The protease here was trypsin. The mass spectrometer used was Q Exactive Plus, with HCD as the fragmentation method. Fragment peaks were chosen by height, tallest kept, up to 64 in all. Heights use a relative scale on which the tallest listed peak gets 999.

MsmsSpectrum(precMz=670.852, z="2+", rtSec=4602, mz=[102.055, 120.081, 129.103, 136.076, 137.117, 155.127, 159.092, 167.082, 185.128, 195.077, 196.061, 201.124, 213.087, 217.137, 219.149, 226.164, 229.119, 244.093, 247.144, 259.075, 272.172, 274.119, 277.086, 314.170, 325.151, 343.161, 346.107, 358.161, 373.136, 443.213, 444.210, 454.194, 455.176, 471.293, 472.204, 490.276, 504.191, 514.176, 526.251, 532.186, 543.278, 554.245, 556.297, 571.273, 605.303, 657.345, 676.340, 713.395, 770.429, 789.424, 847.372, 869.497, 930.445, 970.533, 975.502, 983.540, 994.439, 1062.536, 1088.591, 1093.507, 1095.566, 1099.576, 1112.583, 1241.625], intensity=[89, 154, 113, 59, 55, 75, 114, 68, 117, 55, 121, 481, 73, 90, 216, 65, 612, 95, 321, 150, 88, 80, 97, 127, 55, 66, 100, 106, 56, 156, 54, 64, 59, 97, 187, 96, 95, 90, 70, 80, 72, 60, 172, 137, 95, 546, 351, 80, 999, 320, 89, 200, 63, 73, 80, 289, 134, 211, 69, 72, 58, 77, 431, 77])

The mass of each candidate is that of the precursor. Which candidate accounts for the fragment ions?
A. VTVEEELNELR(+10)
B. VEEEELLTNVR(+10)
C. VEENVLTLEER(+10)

C, i.e. VEENVLTLEER(+10). b and y ions matched: 3 for A, 6 for B and 14 for C.

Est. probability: 99%
Identified fragments:
- immonium E, 102.055
- y1, 185.128
- a2, 201.124
- b2, 229.119
- internal-EN, 244.093
- y2, 314.170
- internal-ENV-H2O, 325.151
- internal-ENV, 343.161
- b3, 358.161
- internal-EEN, 373.136
- y3, 443.213
- a4, 444.210
- b4-H2O, 454.194
- b4-NH3, 455.176
- b4, 472.204
- a5, 543.278
- b5-NH3, 554.245
- y4, 556.297
- b5, 571.273
- y5, 657.345
- y6, 770.429
- y7, 869.497
- y8, 983.540
- y9-NH3, 1095.566
- y9, 1112.583
- y10, 1241.625